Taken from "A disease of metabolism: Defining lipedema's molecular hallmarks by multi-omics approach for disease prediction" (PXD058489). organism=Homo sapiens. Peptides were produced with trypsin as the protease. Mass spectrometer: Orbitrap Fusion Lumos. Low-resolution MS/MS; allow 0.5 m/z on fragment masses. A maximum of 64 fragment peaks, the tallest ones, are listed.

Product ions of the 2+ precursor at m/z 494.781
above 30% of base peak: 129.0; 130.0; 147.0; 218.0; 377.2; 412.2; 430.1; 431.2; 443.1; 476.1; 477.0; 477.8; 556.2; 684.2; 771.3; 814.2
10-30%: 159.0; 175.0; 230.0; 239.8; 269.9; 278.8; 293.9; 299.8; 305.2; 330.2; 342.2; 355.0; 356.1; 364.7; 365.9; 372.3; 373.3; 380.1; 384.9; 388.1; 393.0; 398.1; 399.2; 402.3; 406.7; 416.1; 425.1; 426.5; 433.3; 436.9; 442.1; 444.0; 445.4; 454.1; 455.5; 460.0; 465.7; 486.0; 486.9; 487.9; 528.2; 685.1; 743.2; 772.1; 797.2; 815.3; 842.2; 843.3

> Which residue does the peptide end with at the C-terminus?
K (lysine).

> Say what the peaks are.
147.0  y1
218.0  y2
305.2  y3
356.1  b3
443.1  b4
556.2  b5
684.2  b6
771.3  b7
416.1  y4-17
425.1  b4-18
129.0  a1
528.2  y5-18 or a5
486.0  p-18^2
685.1  b6 13C
772.1  b7 13C

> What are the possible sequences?
RAQSLQSAK [confident]